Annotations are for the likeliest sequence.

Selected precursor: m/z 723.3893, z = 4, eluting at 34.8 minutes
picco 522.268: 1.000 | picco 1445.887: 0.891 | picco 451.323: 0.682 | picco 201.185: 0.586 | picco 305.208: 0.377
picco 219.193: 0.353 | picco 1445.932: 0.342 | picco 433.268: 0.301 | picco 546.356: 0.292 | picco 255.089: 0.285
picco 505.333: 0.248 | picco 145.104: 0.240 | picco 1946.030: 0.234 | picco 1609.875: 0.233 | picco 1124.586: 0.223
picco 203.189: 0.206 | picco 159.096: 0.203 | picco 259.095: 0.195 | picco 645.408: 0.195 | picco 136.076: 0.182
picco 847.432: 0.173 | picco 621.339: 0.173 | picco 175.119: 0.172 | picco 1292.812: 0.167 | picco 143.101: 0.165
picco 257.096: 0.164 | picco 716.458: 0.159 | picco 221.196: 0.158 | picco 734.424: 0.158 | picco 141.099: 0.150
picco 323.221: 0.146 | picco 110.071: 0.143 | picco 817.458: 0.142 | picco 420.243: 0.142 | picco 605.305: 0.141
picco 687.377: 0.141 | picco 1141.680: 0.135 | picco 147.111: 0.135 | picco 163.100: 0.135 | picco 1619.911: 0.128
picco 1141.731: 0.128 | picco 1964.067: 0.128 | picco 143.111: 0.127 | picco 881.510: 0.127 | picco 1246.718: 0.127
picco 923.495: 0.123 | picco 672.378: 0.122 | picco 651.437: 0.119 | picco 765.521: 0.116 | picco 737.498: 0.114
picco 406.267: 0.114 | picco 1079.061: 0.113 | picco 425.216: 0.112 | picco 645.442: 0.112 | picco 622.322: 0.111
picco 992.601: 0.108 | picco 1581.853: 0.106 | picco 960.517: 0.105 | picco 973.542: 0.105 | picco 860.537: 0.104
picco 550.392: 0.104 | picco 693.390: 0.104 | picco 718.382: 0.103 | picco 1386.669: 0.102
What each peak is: 136.076 Y immonium; 175.119 y1; 425.216 y3; 433.268 b1; 522.268 y4; 546.356 b2; 621.339 y5; 716.458 b4; 734.424 y6; 1079.061 b15(2+); 1124.586 y10; 1292.812 b7; 1386.669 y12; 1619.911 b10
Peptide matches:
1. (itraq8)-QLVASGK(itraq8)PDN(deam)FGGEFLVPSYR (0.95)
Calculated monoisotopic mass: 2889.5486 Da
Precursor error: -7.1 ppm
Share of listed intensity explained: 25%
Backbone bonds with an ion: 12 of 20
Measured neutral mass: 2889.528 Da

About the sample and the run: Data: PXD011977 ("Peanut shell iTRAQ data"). The origin of the sample is Arachis hypogaea. Sample conditions: run type: fraction series; material: shell; extract: high-pH reversed-phase peptide fraction; itraq channels: mixed treatment conditions. The sample was digested using trypsin. Spectra from TripleTOF 5600.